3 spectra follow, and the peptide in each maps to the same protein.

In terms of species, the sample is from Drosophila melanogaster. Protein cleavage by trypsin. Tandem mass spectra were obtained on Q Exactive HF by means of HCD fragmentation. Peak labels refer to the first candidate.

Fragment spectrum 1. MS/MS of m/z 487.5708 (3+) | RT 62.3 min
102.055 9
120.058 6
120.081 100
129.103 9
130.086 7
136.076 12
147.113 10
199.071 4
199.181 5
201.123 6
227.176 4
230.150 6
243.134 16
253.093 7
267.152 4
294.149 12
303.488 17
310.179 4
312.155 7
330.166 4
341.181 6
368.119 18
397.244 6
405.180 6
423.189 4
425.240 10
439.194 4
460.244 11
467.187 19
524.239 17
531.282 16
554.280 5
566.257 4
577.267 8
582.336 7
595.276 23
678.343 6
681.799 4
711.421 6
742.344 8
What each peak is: immonium F (120.081), y5 (595.276), y4 (524.239), internal LE (243.134), y5-CH4SO (531.282), y2 (294.149), y1 (147.113), b4-H2O (425.240), a1 (102.055), y1-H2O (129.103), y5-H2O (577.267), y6 (742.344), y1-NH3 (130.086), b3-H2O (312.155), y2-CH4SO (230.150), internal SL (201.123), y6-CH4SO (678.343), y3-H2O (405.180), b5-H2O (554.280), internal LL-CO (199.181), b3 (330.166), y3 (423.189), b2-H2O (199.071), internal LL (227.176)
Sequence: ESLLEFFATEM[Oxidation]K
Confidence: confident

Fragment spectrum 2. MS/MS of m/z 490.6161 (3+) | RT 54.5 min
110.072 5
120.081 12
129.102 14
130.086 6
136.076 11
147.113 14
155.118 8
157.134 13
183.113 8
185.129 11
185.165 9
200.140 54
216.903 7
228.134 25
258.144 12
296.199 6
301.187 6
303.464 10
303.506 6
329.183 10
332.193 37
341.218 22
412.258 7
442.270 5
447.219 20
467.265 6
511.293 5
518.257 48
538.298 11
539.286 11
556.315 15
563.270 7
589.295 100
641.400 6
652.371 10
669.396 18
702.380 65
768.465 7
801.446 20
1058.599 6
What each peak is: y6 (589.295), y7 (702.380), a2 (200.140), y5 (518.257), y3 (332.193), b2 (228.134), b3 (341.218), y4 (447.219), y8 (801.446), b7 (669.396), b6 (556.315), y1-H2O (129.102), y1 (147.113), internal IA-CO (157.134), y2-NH3 (258.144), b6-NH3 (539.286), b6-H2O (538.298), internal IA (185.129), b7-NH3 (652.371), internal IASG (329.183), b4 (412.258), b8 (768.465), y11 (1058.599), a7 (641.400), y1-NH3 (130.086)
Sequence: NLIASGLVLAADGQK
Confidence: confident

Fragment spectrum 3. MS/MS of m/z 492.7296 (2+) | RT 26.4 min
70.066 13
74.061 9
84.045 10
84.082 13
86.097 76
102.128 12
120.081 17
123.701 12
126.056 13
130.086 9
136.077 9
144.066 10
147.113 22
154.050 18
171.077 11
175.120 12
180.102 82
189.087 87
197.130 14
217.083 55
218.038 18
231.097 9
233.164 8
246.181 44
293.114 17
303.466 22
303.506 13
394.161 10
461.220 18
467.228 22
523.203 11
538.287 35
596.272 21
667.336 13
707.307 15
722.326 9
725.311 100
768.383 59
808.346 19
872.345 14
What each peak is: a2 (189.087), y6 (768.383), b2 (217.083), y2 (246.181), y4 (538.287), y1 (147.113), immonium K-NH3 (84.082), y5 (667.336), internal ETEY (523.203), immonium E-H2O (84.045), internal TEY (394.161), immonium Y (136.077), y1-NH3 (130.086), immonium T (74.061)
Sequence: SETEYEVK
Confidence: confident
Looks chimeric with: LM[Oxidation]EEYER (2+), giving y1 (175.120), y3 (467.228), y4 (596.272), y5 (725.311), y6 (872.345)

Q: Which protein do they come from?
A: Isoleucine--tRNA ligase, cytoplasmic (IleRS, Q8MSW0).

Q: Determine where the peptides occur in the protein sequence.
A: SETEYEVK (277-284), NLIASGLVLAADGQK (596-610), ESLLEFFATEMK (717-728).

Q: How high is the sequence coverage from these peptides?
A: That is 35 of 1229 residues, so 3%.